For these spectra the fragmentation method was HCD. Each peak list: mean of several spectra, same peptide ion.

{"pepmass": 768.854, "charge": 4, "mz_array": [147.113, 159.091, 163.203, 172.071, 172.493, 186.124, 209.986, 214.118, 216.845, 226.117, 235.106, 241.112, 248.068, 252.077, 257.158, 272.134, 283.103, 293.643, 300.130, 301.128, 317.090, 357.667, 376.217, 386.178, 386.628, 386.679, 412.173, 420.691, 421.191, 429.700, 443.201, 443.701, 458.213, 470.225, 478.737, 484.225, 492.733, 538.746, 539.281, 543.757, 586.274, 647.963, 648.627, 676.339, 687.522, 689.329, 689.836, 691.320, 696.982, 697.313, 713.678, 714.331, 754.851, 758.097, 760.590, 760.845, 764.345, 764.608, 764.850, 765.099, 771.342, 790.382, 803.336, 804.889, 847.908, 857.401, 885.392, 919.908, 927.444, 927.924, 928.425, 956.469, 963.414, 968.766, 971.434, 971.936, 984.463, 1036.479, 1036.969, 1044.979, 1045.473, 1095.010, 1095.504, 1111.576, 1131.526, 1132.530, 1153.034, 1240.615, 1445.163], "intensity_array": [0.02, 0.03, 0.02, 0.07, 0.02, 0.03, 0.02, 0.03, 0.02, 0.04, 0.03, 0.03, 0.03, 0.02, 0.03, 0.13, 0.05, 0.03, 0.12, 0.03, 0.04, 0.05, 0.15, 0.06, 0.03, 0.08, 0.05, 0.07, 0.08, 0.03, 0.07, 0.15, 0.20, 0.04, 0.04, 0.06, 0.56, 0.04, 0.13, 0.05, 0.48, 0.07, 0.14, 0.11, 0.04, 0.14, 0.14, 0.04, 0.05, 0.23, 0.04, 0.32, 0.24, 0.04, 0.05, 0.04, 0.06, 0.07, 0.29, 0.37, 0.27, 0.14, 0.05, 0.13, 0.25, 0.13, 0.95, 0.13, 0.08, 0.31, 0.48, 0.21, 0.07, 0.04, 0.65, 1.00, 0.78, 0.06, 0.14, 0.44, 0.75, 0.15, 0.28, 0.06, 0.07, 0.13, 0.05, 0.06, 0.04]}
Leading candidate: S(+27.99)RWQQGNVFSC(+57.02)SVMHEALHNHYTQK (confidence 0.98)
Modifications: formylation on S1 and carbamidomethylation on C11 | Formula: C132H194N42O40S2 | Theoretical neutral mass: 3071.3879 Da | Backbone bonds with an ion: 20 of 24
Matched peaks: y1+ 147.113 | immonium W 159.091 | internal-GN 172.071 | internal-NV-CO 186.124 | internal-NV 214.118 | y5+++ 226.117 | internal-FS 235.106 | internal-SC(+57.02) 248.068 | y2-H2O+ 257.158 | b2+ 272.134 | b4++ 293.643 | internal-QGN 300.130 | internal-HY 301.128 | b5++ 357.667 | y3+ 376.217 | b6++ 386.178 | b7++ 443.201 | b3+ 458.213 | b8-NH3++ 484.225 | b8++ 492.733 | y4+ 539.281 | b4+ 586.274 | y16+++ 647.963 | y5+ 676.339 | y11++ 689.329 | y11++ iso1 689.836 | y17+++ 696.982 | b5-NH3+ 697.313 | b5+ 714.331 | y12++ 754.851 | p-H2O++++ 764.345 | p-NH3++++ 764.608 | b6+ 771.342 | y6+ 790.382 | y14++ 847.908 | a7+ 857.401 | b7+ 885.392 | y7+ 927.444 | y15++ 927.924 | y15++ iso1 928.425 | a8+ 956.469 | y16++ 971.434 | y16++ iso1 971.936 | b8+ 984.463 | y17++ 1044.979 | y17++ iso1 1045.473 | y9+ 1111.576 | b9+ 1131.526 | y10+ 1240.615